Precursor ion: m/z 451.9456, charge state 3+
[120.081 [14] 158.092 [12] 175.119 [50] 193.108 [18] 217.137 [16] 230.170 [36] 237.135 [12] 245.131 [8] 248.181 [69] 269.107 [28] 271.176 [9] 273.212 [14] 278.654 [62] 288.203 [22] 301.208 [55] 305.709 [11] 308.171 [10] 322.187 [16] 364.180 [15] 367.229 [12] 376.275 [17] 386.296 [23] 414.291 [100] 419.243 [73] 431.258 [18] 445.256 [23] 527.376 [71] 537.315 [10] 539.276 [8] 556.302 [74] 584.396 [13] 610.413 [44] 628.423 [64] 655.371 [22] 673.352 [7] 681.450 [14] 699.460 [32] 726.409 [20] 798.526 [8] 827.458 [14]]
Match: (tmt)-AILTAVHMIR - 0.99
PTMs: a TMT 6/10/11-plex tag on the N-terminus
Molecular formula: C58[13C]4H109N16[15N]O14S
Calculated monoisotopic mass: 1352.8165 Da
Error: -1.1 ppm
Matched intensity: 79%
Cleavages seen: 9 of 9
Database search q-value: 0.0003
From protein: AP-1 complex subunit gamma-like 2 (AP1G2, O75843)
Protein positions: 158-167
Ions assigned:
[120.081 [14][?] 158.092 [12][y1-NH3] 175.119 [50][y1] 193.108 [18][?] 217.137 [16][MI-CO internal] 230.170 [36][tag ion] 237.135 [12][VH internal] 245.131 [8][MI internal] 248.181 [69][?] 269.107 [28][HM internal] 271.176 [9][y2-NH3] 273.212 [14][a1] 278.654 [62][y4++] 288.203 [22][y2] 301.208 [55][b1] 305.709 [11][?] 308.171 [10][AVH internal] 322.187 [16][?] 364.180 [15][?] 367.229 [12][?] 376.275 [17][?] 386.296 [23][a2] 414.291 [100][b2] 419.243 [73][y3] 431.258 [18][?] 445.256 [23][?] 527.376 [71][b3] 537.315 [10][?] 539.276 [8][y4-NH3] 556.302 [74][y4] 584.396 [13][?] 610.413 [44][b4-H2O] 628.423 [64][b4] 655.371 [22][y5] 673.352 [7][?] 681.450 [14][b5-H2O] 699.460 [32][b5] 726.409 [20][y6] 798.526 [8][b6] 827.458 [14][y7]]

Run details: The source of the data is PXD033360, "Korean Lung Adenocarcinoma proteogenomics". The sample under study is from Homo sapiens. Recorded for this sample: material: lung tissue; clinical group: never-smoker lung adenocarcinoma without EGFR or ALK alteration; extract: tryptic peptides, high-pH reversed-phase fraction, global proteome; fraction: 10. The enzyme used for digestion was trypsin. The instrument was Q Exactive, and the fragmentation method was HCD.